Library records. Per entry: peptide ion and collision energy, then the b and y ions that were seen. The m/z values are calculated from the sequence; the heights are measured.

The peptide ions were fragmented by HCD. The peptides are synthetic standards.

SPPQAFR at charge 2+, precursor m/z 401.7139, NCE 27
(175.119 20) [y1]
(185.092 170) [b2]
(309.672 180) [y5 2+]
(322.187 10) [y2]
(358.198 290) [y6 2+]
(393.224 50) [y3]
(521.283 90) [y4]
(618.336 999) [y5]
(715.389 10) [y6]

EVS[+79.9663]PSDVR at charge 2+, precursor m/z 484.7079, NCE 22
(175.119 210) [y1]
(229.118 290) [b2]
(274.187 999) [y2]
(287.153 200) [y5 2+]
(370.652 140) [y6 2+]
(389.214 190) [y3]
(396.117 160) [b3]
(420.187 60) [y7 2+]
(476.246 290) [y4]
(573.299 999) [y5]
(695.228 110) [b6]
(740.297 679) [y6]

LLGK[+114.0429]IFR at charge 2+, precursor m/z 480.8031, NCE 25
(175.119 70) [y1]
(227.175 240) [b2]
(322.187 70) [y2]
(339.208 30) [y4 2+]
(367.719 120) [y5 2+]
(424.261 210) [y6 2+]
(435.271 100) [y3]
(526.335 40) [b4]
(639.419 40) [b5]
(677.409 60) [y4]
(734.431 999) [y5]
(786.487 30) [b6]
(847.515 170) [y6]

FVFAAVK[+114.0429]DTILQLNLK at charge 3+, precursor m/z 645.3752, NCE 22
(147.113 20) [y1]
(247.144 300) [b2]
(374.240 30) [y3]
(394.213 50) [b3]
(465.250 30) [b4]
(487.324 40) [y4]
(536.287 50) [b5]
(615.382 80) [y5]
(635.355 30) [b6]
(650.385 80) [y10 2+]
(699.919 100) [y11 2+]
(728.466 160) [y6]
(735.438 140) [y12 2+]
(770.956 160) [y13 2+]
(844.491 999) [y14 2+]
(894.025 20) [y15 2+]
(894.506 30) [b15 2+]
(1057.625 30) [y9]

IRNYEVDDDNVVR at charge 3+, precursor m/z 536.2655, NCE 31
(175.119 140) [y1]
(270.192 30) [b2]
(274.153 20) [b4 2+]
(274.187 210) [y2]
(338.674 150) [b5 2+]
(373.256 140) [y3]
(384.235 90) [b3]
(388.208 20) [b6 2+]
(445.722 20) [b7 2+]
(466.228 10) [y8 2+]
(487.299 260) [y4]
(547.299 280) [b4]
(602.326 260) [y5]
(676.341 999) [b5]
(717.353 340) [y6]
(775.410 160) [b6]
(832.380 649) [y7]
(890.437 60) [b7]
(931.448 140) [y8]
(1005.464 20) [b8]
(1120.491 30) [b9]
(1234.533 30) [b10]

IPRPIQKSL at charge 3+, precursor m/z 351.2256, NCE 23
(219.134 50) [y2]
(347.229 20) [y3]
(421.266 30) [y7 2+]
(460.787 60) [b8 2+]
(464.298 20) [b4]
(469.793 999) [y8 2+]
(685.424 10) [y6]

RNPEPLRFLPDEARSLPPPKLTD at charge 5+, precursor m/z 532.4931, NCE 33
(134.045 40) [y1]
(235.092 30) [y2]
(249.127 20) [b4 2+]
(271.151 260) [b2]
(335.692 30) [y6 2+]
(348.177 10) [y3]
(368.204 10) [b3]
(384.219 40) [y7 2+]
(432.246 30) [b7 2+]
(476.271 30) [y4]
(497.247 40) [b4]
(505.780 30) [b8 2+]
(562.327 90) [y10 2+]
(564.637 90) [b14 3+]
(573.324 300) [y5]
(593.648 390) [b15 3+]
(597.846 10) [y11 2+]
(631.343 999) [b16 3+]
(662.367 20) [y12 2+]
(663.694 30) [b17 3+]
(668.362 70) [b11 2+]
(670.377 160) [y6]
(721.404 60) [y19 3+]
(732.883 30) [b12 2+]
(767.430 10) [y7]
(768.407 10) [y14 2+]

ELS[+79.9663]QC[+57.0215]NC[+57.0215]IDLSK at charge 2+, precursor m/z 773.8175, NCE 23
(147.113 310) [y1]
(234.145 989) [y2]
(243.134 130) [b2]
(347.229 400) [y3]
(462.256 999) [y4]
(575.340 150) [y5]
(652.754 180) [y10 2+]
(735.371 470) [y6]
(849.413 689) [y7]
(1009.444 849) [y8]
(1085.379 80) [b8]
(1137.503 80) [y9]
(1200.406 90) [b9]
(1304.501 270) [y10]